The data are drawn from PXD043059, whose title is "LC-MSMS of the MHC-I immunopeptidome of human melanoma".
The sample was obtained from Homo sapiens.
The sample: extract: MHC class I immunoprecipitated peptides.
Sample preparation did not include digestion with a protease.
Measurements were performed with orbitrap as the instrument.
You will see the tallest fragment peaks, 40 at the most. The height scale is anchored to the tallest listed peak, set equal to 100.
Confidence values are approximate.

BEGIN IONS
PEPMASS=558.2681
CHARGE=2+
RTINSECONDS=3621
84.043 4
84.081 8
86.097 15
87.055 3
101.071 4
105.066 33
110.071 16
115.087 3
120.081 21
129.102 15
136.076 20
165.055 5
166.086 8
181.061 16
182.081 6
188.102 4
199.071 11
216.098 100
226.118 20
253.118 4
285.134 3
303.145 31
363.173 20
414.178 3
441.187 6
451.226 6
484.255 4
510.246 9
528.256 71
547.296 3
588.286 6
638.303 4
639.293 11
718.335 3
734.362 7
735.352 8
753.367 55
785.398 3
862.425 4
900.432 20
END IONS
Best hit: SQFPQPQHF
Confidence: confident, 99%
Modified residues: none; Precursor mass error: +1.8 ppm; Bonds covered: 5 of 8
Interpreted peaks: 101.07 [imm. Q]; 110.07 [imm. H]; 120.08 [imm. F]; 166.09 [y(1)]; 188.10 [a(2)]; 199.07 [b(2)-NH3]; 216.10 [b(2)]; 226.12 [int PQ]; 285.13 [y(2)-H2O]; 303.15 [y(2)]; 414.18 [y(3)-NH3]; 451.23 [int PQPQ]; 510.25 [y(4)-H2O]; 528.26 [y(4)]; 588.29 [int PQPQH]; 639.29 [y(5)-NH3]; 753.37 [y(6)]; 900.43 [y(7)]